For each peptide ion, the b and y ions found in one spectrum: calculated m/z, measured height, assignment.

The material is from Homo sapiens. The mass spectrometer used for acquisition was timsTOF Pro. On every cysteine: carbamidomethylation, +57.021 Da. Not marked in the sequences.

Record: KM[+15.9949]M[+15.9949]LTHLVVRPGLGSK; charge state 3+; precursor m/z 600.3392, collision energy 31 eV
[
234.145:0.76 y2
276.138:0.48 b2
291.166:0.72 y3
387.685:1.00 b6^2
404.250:0.41 y4
407.251:0.35 y8^2
444.228:0.36 b7^2
456.785:0.46 y9^2
493.762:0.49 b8^2
513.327:0.35 y10^2
536.257:0.17 b4
558.325:0.91 y6
581.856:0.51 y11^2
621.346:0.31 b10^2
632.380:0.44 y12^2
637.305:0.08 b5
688.922:0.22 y13^2
698.384:0.62 b12^2
714.426:0.08 y7
754.926:0.34 b13^2
762.440:0.91 y14^2
774.364:0.49 b6
783.436:0.36 b14^2
813.494:0.62 y8
826.952:0.22 b15^2
835.958:0.70 y15^2
912.562:0.75 y9
1025.647:0.08 y10
1162.705:0.15 y11
1263.753:0.15 y12
]

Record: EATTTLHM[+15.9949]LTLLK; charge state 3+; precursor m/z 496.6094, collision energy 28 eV
[
260.197:0.65 y2
373.281:0.76 y3
436.257:0.95 y7^2
451.208:0.58 b8^2
474.329:0.69 y4
492.799:0.85 y8^2
543.323:1.00 y9^2
587.413:0.27 y5
593.847:0.30 y10^2
734.448:0.30 y6
871.507:0.68 y7
]

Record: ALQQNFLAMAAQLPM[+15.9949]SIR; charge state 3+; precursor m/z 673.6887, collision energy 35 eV
[
313.187:0.65 b3
619.323:1.00 y5
702.357:0.76 b6
732.407:0.40 y6
815.441:0.23 b7
886.478:0.18 b8
931.503:0.71 y8
1002.540:0.47 y9
1017.519:0.34 b9
]

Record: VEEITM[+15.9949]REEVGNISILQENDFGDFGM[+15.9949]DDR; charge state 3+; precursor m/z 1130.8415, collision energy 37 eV
[
229.118:0.57 b2
405.173:0.62 y3
471.245:0.39 b4
552.208:0.61 y4
609.230:0.10 y5
702.327:1.00 b12^2
756.298:0.69 y6
758.869:0.62 b13^2
781.297:0.46 y13^2
802.385:0.37 b14^2
837.839:0.45 y14^2
871.325:0.55 y7
894.381:0.32 y15^2
915.469:0.53 b16^2
928.346:0.11 y8
937.897:0.22 y16^2
979.499:0.50 b17^2
1051.460:0.43 y18^2
1075.415:0.44 y9
1079.971:0.44 y19^2
1101.041:0.62 b19^2
1129.505:0.38 y20^2
1133.514:0.42 b9
1158.555:0.47 b20^2
1190.442:0.43 y10
1232.089:0.51 b21^2
1232.583:0.54 b10
1260.600:0.65 b22^2
1318.113:0.39 b23^2
1391.647:0.23 b24^2
1403.647:0.23 b12
1433.527:0.25 y12
1561.586:0.28 y13
1603.763:0.24 b14
1674.670:0.35 y14
]

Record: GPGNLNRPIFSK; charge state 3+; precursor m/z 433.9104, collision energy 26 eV
[
234.145:0.42 y2
381.213:0.72 y3
487.793:1.00 y8^2
573.325:0.45 y10^2
577.309:0.34 b11^2
861.494:0.42 y7
974.578:0.22 y8
]

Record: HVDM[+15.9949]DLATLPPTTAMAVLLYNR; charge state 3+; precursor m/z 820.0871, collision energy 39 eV
[
289.162:0.25 y2
352.162:0.34 b3
389.235:0.22 y6^2
399.676:0.18 b7^2
450.200:0.12 b8^2
452.225:0.32 y3
499.197:0.04 b4
555.268:0.50 b10^2
565.309:0.43 y4
614.224:0.27 b5
654.319:0.13 b12^2
675.366:0.21 y12^2
678.393:0.57 y5
723.892:1.00 y13^2
727.308:0.27 b6
740.361:0.23 b14^2
777.462:0.34 y6
798.345:0.18 b7
848.499:0.34 y7
899.393:0.26 b8
947.476:0.22 b18^2
979.539:0.24 y8
980.532:0.20 y18^2
1012.477:0.53 b9
1050.576:0.23 y9
1151.624:0.13 y10
1349.725:0.04 y12
1446.777:0.10 y13
]

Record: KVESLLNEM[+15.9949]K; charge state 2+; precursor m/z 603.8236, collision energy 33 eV
[
294.148:0.98 y2
357.213:0.70 b3
423.191:0.78 y3
444.245:0.75 b4
537.234:0.69 y4
557.329:0.69 b5
650.318:0.89 y5
670.413:0.16 b6
763.402:0.86 y6
784.456:0.55 b7
850.434:0.42 y7
913.499:0.77 b8
979.477:1.00 y8
1060.534:0.53 b9
1078.545:0.72 y9
]

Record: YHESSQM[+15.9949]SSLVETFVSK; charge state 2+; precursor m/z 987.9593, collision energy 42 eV
[
301.130:0.65 b2
430.172:1.00 b3
517.204:0.26 b4
581.329:0.68 y5
604.236:0.53 b5
710.372:0.66 y6
732.295:0.34 b6
809.440:0.16 y7
879.330:0.52 b7
966.362:0.32 b8
1243.624:0.29 y11
1371.682:0.36 y12
]

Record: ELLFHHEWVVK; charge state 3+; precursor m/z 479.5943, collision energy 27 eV
[
243.134:0.37 b2
246.181:0.34 y2
345.250:0.32 y3
389.206:0.46 b6^2
399.219:0.38 y6^2
467.748:1.00 y7^2
531.329:0.90 y4
541.283:0.96 y8^2
596.301:0.24 b9^2
597.825:0.66 y9^2
654.367:0.34 y10^2
660.372:0.65 y5
777.404:0.06 b6
797.430:0.47 y6
906.447:0.06 b7
934.489:0.09 y7
]

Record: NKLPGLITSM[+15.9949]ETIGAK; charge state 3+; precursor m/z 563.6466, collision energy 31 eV
[
356.229:0.53 b3
388.255:1.00 y4
489.303:0.94 y5
510.303:0.62 b5
590.318:0.11 y11^2
618.346:0.90 y6
623.388:0.72 b6
723.897:0.23 y14^2
852.413:0.71 y8
953.461:0.49 y9
]

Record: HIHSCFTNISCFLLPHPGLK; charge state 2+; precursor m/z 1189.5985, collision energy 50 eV
[
260.197:0.33 y2
388.209:0.70 b3
414.271:0.83 y4
475.241:0.30 b4
635.272:0.64 b5
648.383:0.75 y6
761.467:0.99 y7
782.340:0.56 b6
874.551:0.14 y8
997.431:0.56 b8
1021.619:0.31 y9
1110.515:0.86 b9
1181.650:1.00 y10
1268.682:0.17 y11
]

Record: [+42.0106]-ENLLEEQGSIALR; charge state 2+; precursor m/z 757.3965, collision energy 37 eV
[
286.103:0.92 b2
359.240:0.35 y3
399.187:1.00 b3
472.324:0.55 y4
559.356:0.25 y5
616.378:0.77 y6
641.314:0.47 b5
744.436:0.10 y7
873.479:0.25 y8
1002.521:0.64 y9
1115.605:0.09 y10
]

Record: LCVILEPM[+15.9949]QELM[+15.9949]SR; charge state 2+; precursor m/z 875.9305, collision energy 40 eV
[
262.151:0.11 y2
274.122:0.29 b2
373.190:1.00 b3
409.186:0.12 y3
486.274:0.72 b4
522.270:0.39 y4
599.359:0.20 b5
651.313:0.13 y5
728.401:0.32 b6
779.372:0.09 y6
825.454:0.03 b7
1023.460:0.49 y8
1100.548:0.09 b9
1152.502:0.36 y9
1229.590:0.08 b10
1265.586:0.17 y10
1378.671:0.11 y11
1477.739:0.16 y12
]

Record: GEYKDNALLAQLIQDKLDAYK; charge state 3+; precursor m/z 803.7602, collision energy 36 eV
[
310.176:0.55 y2
350.135:0.58 b3
381.213:0.33 y3
478.230:0.61 b4
490.756:0.66 y8^2
496.240:0.39 y4
502.756:0.78 b9^2
538.275:0.75 b10^2
547.298:0.09 y9^2
593.257:0.58 b5
602.304:0.38 b11^2
603.840:0.66 y10^2
609.324:0.41 y5
658.846:0.54 b12^2
667.869:0.78 y11^2
703.388:0.41 y12^2
707.299:0.09 b6
715.388:1.00 b13^2
737.419:0.35 y6
759.930:0.47 y13^2
778.337:0.37 b7
779.417:0.10 b14^2
851.991:0.82 y15^2
852.446:0.35 y7
891.421:0.22 b8
909.012:0.24 y16^2
957.520:0.09 b17^2
966.525:0.53 y17^2
980.505:0.30 y8
1004.505:0.35 b9
1015.034:0.59 b18^2
1030.573:0.41 y18^2
1050.552:0.28 b19^2
1075.542:0.53 b10
1093.589:0.54 y9
1203.600:0.32 b11
1206.673:0.18 y10
1316.684:0.25 b12
]